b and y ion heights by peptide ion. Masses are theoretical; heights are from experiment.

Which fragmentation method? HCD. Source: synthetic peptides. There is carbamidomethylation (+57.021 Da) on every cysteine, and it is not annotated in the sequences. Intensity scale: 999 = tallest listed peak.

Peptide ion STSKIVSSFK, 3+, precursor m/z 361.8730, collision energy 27
147.113 228 y1+
189.087 236 b2+
234.626 34 y4++
284.160 28 y5++
294.181 232 y2+
381.213 230 y3+
404.214 107 b4+
404.750 147 y7++
448.266 429 y8++
468.245 999 y4+
469.253 200 b9++
498.790 287 y9++
517.298 359 b5+
567.314 588 y5+
616.366 39 b6+
680.398 797 y6+
703.398 13 b7+
808.493 76 y7+
895.525 16 y8+

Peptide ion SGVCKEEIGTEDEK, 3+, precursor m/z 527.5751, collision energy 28
145.061 109 b2+
147.113 109 y1+
244.129 80 b3+
276.155 224 y2+
311.140 65 y5++
331.152 81 b6++
339.651 29 y6++
391.182 76 y3+
395.674 105 b7++
404.160 38 b4+
452.216 38 b8++
520.225 134 y4+
531.250 28 b10++
532.255 29 b5+
589.283 100 y10++
621.273 203 y5+
661.297 198 b6+
669.298 688 y11++
678.294 999 y6+
718.832 217 y12++
747.343 212 y13++
790.340 703 b7+
903.424 49 b8+
920.421 40 y8+
1049.463 60 y9+

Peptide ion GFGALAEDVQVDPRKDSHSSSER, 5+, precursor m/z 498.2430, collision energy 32
175.119 69 y1+
205.097 83 b2+
262.119 101 b3+
333.156 70 b4+
351.662 46 y6++
391.194 30 y3+
395.178 128 y7++
429.213 717 y11+++
446.240 64 b5+
478.226 73 y4+
500.578 47 y13+++
517.277 51 b6+
543.264 136 y14+++
565.258 198 y5+
576.287 107 y15+++
614.629 94 y16+++
643.316 999 y11++
646.320 23 b7+
657.644 78 y17+++
681.323 61 y18+++
700.829 33 y12++
750.363 74 y13++
761.346 32 b8+
789.349 57 y7+
814.393 138 y14++
863.927 23 y15++
921.440 33 y16++
985.962 20 y17++

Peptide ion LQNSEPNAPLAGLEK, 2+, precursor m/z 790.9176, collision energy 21
147.113 34 y1+
242.150 446 b2+
276.155 53 y2+
356.193 159 b3+
389.239 17 y3+
443.225 107 b4+
446.261 101 y4+
505.287 33 y10++
517.298 52 y5+
569.809 9 y11++
572.267 665 b5+
630.382 6 y6+
669.320 8 b6+
670.346 119 y13++
727.435 197 y7+
734.376 72 y14++
783.363 21 b7+
798.472 46 y8+
854.400 73 b8+
912.515 18 y9+
951.453 2 b9+
1009.568 999 y10+
1064.537 15 b10+
1135.574 23 b11+
1138.610 84 y11+
1192.596 6 b12+
1225.642 80 y12+
1305.680 16 b13+
1339.685 190 y13+
1434.722 14 b14+

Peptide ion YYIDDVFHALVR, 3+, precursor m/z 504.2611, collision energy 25
175.119 16 y1+
274.187 10 y2+
298.187 25 y5++
327.134 146 b2+
371.722 25 y6++
387.271 18 y3+
421.256 33 y7++
440.218 9 b3+
458.309 49 y4+
478.769 82 y8++
527.237 2 b8++
536.283 261 y9++
592.825 999 y10++
595.367 75 y5+
670.272 3 b5+
674.356 265 y11++
742.436 87 y6+
769.340 2 b6+
841.504 12 y7+
956.531 20 y8+
1071.558 31 y9+